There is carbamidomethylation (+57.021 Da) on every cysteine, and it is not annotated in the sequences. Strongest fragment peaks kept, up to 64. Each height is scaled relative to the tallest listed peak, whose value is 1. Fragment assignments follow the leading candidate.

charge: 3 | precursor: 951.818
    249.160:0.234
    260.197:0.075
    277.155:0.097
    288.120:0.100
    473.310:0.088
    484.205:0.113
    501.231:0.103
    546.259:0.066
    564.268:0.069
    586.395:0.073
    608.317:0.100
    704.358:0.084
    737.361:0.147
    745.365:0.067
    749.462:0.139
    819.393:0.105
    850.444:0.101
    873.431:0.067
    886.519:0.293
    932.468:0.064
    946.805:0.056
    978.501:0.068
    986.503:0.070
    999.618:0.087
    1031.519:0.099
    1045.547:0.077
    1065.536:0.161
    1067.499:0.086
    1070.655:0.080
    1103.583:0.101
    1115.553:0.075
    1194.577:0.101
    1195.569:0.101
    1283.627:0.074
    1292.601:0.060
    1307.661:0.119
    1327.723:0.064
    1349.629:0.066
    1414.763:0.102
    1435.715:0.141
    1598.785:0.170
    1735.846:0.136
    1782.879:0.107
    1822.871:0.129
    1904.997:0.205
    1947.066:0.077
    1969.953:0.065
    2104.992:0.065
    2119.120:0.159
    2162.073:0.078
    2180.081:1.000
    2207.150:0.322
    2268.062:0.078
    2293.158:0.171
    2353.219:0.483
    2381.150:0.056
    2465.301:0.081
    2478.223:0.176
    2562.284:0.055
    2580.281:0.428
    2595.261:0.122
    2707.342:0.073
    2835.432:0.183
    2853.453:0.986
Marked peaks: y2+ at 260.197, y5+ at 473.310, y6+ at 586.395, y7+ at 749.462, y8+ at 886.519, y12+ at 1327.723, y13+ at 1414.763, y18+ at 1947.066, y20+ at 2119.120, y21++ at 1103.583, y22+ at 2353.219, b5+ at 501.231, b20+ at 2104.992, b21+ at 2268.062, b22+ at 2381.150, b26+ at 2707.342, b5-NH3+ at 484.205, precursor+ at 2853.453
Top candidate: N(+0.98)GTNLFSGDKYAGLSEQALHYIGGVIK (0.60); else NGTN(+0.98)LFSGDKYAGLSEQALHYIGGVIK (0.20); else something unlisted (0.20)
These differ only in where the modification sits.
Observed mass: 2852.432 Da

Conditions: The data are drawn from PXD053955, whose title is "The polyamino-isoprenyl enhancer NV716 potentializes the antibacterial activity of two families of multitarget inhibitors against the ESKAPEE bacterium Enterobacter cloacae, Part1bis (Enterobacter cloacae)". The biological source of the sample is Enterobacter cloacae. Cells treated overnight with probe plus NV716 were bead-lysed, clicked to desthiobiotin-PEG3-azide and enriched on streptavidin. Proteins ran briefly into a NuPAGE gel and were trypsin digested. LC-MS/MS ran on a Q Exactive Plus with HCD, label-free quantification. Experimental condition: strain: ATCC 23355; material: cell lysate; extract: streptavidin enrichment of click-labelled proteins. The proteins were cleaved with trypsin. MS used: Q Exactive Plus. Multiply charged fragments may be listed at their singly charged m/z, since the data were charge-deconvoluted.